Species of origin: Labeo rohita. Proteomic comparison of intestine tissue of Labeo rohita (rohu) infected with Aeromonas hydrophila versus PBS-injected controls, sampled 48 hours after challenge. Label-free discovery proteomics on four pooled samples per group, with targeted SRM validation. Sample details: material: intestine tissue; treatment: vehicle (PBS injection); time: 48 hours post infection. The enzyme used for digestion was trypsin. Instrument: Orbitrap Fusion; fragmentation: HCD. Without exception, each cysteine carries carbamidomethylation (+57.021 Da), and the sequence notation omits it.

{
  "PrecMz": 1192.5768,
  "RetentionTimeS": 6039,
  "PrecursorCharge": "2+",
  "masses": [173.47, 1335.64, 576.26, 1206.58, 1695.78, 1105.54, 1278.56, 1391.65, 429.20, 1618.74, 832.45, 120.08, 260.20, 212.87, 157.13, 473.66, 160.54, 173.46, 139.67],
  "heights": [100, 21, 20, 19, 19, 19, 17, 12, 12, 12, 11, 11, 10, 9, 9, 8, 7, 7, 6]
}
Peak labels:
260.20 y2
832.45 y7
1105.54 y10
1206.58 y11
1335.64 y12
1695.78 y15
429.20 b4
576.26 b5
157.13 a2
120.08 imm. F
Ranked matches: {"AIEDFLSCLETSADECGLLLK": "90%"}
Calculated monoisotopic mass: 2383.1287 Da
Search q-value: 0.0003
Observed mass: 2383.139 Da
Order not fixed by the main ion series: A1-D4, S7-L9, S12-D14, E15-L19, L20-K21